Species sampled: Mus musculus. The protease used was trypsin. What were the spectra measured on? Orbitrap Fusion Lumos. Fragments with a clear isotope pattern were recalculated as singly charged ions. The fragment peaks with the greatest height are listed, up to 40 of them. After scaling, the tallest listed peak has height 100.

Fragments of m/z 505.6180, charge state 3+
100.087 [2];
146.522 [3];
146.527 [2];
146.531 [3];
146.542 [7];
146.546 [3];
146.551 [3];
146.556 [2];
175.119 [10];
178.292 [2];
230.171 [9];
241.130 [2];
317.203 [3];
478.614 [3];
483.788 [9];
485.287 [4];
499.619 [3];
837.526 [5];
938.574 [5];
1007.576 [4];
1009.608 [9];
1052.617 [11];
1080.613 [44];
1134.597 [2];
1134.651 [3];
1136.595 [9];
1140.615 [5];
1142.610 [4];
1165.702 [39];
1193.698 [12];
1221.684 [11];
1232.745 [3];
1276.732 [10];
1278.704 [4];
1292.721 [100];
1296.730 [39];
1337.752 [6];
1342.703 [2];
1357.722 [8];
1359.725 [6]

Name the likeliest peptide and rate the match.
#1 (tmt)-SYK(tmt)ENIM(ox)R | 0.99

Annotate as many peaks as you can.
y1 175.12
intact tag 230.17
b1 317.20
b4^2+ 483.79
y4-CH4SO 485.29
parent-H2O^3+ 499.62
b3 837.53
a5 1052.62
b5 1080.61
y7-CH4SO 1134.65
a6 1165.70
b6 1193.70
b7-CH4SO 1276.73

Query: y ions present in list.
y1.